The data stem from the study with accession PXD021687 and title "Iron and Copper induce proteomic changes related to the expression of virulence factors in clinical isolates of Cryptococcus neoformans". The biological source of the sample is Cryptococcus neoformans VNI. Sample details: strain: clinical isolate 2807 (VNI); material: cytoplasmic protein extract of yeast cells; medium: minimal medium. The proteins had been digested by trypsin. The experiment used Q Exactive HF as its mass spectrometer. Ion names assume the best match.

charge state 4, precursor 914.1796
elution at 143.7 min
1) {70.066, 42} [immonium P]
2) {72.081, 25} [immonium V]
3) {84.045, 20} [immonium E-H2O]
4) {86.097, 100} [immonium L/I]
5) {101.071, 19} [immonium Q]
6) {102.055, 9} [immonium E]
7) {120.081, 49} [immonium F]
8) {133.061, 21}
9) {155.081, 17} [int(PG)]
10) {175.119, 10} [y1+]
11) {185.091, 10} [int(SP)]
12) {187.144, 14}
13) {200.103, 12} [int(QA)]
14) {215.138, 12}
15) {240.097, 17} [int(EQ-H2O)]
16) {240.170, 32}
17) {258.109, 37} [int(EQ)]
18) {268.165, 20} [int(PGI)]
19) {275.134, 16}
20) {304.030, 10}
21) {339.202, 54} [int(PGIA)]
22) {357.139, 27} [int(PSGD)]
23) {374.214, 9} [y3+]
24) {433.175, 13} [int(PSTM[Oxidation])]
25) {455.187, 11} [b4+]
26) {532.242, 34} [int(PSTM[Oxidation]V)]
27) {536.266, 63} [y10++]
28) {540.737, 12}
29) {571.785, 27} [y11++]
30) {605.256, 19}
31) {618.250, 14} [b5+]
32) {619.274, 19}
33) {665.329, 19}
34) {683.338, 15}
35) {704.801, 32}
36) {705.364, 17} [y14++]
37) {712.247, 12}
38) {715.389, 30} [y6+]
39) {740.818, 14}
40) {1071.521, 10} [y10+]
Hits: {"NPENYFSDIEQAAFSPSTM[Oxidation]VPGIAPSGDPMLQAR": "low, 60%", "something else": "low, 40%"}
Precursor neutral mass: 3652.689 Da